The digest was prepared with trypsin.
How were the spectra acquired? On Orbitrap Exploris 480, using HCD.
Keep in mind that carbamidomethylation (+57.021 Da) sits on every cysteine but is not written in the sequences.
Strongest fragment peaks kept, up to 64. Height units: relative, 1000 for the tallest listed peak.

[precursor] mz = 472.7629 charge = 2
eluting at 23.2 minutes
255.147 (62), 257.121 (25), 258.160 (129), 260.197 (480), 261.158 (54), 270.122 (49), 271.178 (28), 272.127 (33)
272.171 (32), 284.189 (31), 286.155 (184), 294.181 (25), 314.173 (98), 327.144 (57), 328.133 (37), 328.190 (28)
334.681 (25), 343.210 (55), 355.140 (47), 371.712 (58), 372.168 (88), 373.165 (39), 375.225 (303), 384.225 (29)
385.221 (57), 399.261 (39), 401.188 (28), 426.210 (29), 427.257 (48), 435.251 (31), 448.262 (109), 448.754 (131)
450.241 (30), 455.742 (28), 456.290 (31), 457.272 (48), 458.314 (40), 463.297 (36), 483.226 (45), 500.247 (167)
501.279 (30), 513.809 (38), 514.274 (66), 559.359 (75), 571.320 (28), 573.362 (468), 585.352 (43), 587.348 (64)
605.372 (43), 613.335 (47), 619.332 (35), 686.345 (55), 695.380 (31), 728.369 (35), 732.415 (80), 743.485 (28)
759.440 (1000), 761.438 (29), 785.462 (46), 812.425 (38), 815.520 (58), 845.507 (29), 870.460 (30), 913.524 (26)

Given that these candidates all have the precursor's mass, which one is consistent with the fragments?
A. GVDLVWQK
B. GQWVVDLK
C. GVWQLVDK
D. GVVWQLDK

Answer: B

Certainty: probable, 90%
Ions assigned: y2+ at 260.20, y3+ at 375.23, y5+ at 573.36, y6+ at 759.44, b3+ at 372.17, y6-NH3++ at 371.71, y7-H2O++ at 435.25, b3-NH3+ at 355.14, int WV-CO at 258.16, int WV at 286.16, int VVD at 314.17, int VDL at 328.19, int WVV at 385.22, int VVDL at 427.26, int WVVD at 500.25